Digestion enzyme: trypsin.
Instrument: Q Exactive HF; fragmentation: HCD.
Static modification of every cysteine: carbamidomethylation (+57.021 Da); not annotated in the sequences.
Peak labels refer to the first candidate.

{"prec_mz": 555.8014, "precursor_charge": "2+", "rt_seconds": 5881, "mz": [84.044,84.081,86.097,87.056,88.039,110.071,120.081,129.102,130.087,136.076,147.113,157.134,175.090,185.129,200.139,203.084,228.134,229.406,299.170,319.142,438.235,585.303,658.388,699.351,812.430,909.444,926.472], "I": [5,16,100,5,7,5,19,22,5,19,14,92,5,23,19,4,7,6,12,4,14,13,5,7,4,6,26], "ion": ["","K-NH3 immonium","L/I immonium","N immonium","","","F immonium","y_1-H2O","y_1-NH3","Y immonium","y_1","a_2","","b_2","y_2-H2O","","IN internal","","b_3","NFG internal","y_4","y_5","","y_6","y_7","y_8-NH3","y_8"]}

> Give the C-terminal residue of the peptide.
It is lysine (K).

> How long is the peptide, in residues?
It has 10 residues.

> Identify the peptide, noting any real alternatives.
{"AININFGYAK": "confident, 99%"}

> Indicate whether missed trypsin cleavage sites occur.
No site was missed.

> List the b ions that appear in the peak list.
b2 and b3.

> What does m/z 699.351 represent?
You are looking at y_6 at m/z 699.351, which corresponds to the last 6 residues (NFGYAK), charge 1+.